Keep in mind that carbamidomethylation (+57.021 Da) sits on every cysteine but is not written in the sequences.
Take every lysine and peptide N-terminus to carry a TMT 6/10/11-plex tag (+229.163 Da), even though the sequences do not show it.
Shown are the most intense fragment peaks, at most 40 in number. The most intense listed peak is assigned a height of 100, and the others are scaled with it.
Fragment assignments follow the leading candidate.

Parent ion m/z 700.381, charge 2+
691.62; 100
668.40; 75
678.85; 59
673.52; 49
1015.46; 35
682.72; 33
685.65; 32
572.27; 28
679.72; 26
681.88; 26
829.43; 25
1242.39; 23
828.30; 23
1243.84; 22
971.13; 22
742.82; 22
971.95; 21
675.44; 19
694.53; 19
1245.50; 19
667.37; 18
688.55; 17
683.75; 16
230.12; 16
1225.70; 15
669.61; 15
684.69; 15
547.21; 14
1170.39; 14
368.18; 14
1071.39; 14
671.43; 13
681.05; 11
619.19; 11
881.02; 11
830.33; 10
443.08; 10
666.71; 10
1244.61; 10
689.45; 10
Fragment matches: y6 at 828.30, y8 +NE at 1071.39, b3 +VNE at 572.27, b5 +EQ at 829.43, b6 +W at 1015.46, b8 +PL at 1225.70, y3-NH3 at 368.18, precursor-H2O++ at 691.62, b5 M+1 at 830.33
Interpretation: VNEEQWPLR, 98%
PTMs: only the fixed ones; Explained intensity: 28%; From protein: E3 ubiquitin-protein ligase UBR5 (Ubr5, Q80TP3); Position in protein: 640-648; Observed mass: 1398.747 Da; Stretches of unproven order: N2-E3, E4-Q5, P7-L8

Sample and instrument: Species in the dataset: Homo sapiens and Mus musculus. Experimental condition: material: hippocampus; tmt channels: Ubqln2 knockout and wild type littermates mixed; method: TMT10-plex SPS-MS3, Orbitrap Fusion; fraction: 3. Protease for the digest: trypsin. For these spectra the fragmentation method was CID. Fragments were measured at unit resolution, so match them within 0.5 m/z.